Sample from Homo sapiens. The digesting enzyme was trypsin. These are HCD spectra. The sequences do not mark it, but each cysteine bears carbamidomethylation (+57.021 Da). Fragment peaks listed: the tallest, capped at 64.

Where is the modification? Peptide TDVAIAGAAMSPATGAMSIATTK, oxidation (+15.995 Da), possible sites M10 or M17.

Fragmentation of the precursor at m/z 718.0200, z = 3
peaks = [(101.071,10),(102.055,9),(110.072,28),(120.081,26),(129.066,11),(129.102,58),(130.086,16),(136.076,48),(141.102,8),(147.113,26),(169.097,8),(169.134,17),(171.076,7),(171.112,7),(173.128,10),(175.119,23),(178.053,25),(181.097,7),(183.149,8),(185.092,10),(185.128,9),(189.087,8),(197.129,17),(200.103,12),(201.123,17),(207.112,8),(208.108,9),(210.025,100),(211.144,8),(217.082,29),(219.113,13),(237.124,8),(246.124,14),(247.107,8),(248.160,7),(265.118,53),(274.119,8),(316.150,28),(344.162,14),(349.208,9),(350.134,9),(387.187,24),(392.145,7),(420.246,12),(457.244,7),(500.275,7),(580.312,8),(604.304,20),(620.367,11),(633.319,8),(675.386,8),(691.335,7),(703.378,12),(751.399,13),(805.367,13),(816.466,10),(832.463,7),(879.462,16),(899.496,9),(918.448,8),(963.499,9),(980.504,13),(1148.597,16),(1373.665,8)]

The observation of y9 at 879.462, y10 at 980.504 and y12 at 1148.597 is consistent with M10 and inconsistent with M17. The peptide is TDVAIAGAAM[Oxidation]SPATGAMSIATTK, with the modification on M10.

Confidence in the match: probable
Assigned peaks:
129.10 → y1-18
130.09 → y1-17
147.11 → y1
189.09 → a2
200.10 → int(AGA)
217.08 → b2
248.16 → y2
316.15 → b3
349.21 → y3
387.19 → b4
420.25 → y4
500.28 → b5
620.37 → y6
751.40 → y7
879.46 → y9
980.50 → y10
1148.60 → y12